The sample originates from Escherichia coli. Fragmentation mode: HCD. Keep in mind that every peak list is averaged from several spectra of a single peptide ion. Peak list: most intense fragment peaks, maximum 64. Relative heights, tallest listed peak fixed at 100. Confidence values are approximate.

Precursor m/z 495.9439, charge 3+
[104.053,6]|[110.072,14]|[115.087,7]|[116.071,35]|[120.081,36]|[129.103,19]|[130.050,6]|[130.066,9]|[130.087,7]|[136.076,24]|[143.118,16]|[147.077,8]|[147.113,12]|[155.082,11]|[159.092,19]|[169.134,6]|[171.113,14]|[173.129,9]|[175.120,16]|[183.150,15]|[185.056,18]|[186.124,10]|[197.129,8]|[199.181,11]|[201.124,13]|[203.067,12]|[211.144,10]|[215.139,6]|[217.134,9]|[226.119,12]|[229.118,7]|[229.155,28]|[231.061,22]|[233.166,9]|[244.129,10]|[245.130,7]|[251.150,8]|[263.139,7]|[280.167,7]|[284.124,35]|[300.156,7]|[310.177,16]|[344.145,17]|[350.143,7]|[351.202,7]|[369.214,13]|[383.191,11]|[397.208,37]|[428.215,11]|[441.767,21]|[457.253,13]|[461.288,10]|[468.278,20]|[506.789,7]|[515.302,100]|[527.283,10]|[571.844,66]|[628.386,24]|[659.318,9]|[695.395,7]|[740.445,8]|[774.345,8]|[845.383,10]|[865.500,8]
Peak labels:
- y_1, 175.12
- y_4, 457.25
- y_8^2, 441.77
- y_10^2, 571.84
- y_11^2, 628.39
- b_2, 231.06
- b_3, 344.15
- y_6-NH3, 695.40
- y_8-NH3, 865.50
- a_2, 203.07
- imm F, 120.08
Proposed sequence: DDLIFGLVRPANR
How sure: 90%
Molecular formula: C66H108N20O19
Share of listed intensity explained: 25%
Bond coverage: 5 of 12